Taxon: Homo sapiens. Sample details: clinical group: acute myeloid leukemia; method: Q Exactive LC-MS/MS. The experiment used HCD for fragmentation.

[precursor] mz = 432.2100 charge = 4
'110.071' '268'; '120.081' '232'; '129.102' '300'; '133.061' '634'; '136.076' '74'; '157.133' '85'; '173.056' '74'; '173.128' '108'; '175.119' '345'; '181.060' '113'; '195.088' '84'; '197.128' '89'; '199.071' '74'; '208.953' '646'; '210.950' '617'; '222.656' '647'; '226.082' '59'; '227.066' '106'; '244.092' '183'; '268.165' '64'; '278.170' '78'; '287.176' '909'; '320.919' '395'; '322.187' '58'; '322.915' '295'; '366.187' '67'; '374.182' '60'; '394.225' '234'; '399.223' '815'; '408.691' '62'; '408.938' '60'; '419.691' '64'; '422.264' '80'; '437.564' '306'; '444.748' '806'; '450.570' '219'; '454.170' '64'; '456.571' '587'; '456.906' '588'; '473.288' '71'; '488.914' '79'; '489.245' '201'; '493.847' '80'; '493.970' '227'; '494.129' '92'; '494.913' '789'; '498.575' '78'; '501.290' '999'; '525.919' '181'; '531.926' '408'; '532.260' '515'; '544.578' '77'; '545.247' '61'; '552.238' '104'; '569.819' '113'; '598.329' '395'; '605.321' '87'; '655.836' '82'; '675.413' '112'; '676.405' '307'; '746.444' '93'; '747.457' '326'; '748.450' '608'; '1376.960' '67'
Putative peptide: DQDGDGHITVDELRR - confident
Elemental formula: C69H112N24O28
Precursor mass error: +1.8 ppm
Protein: Calmodulin-like protein 5 (CALML5, Q9NZT1)
Residues: 91-105
Protein's organism: Homo sapiens
Neutral mass: 1724.811 Da
Order not fixed by the main ion series: D1-Q2, V10-D11, L13-R14
Fragment ions: y1 +R 175.119, y3 2+ +LR 222.656, y4 2+ +E 287.176, y6 2+ +VD 394.225, y7 2+ +T 444.748, y8 2+ +I 501.290, y9 2+ +H 569.819, y10 2+ +G 598.329, y10 3+ 399.223, y11 3+ +D 437.564, y12 3+ +G 456.571, y13 3+ +D 494.913, b2 +DQ 244.092, y4-H2O 2+ 278.170, b2-H2O 226.082, b2-NH3 227.066, int. DG 173.056, int. GH 195.088, imm. H 110.071, y12 3+ M+1 456.906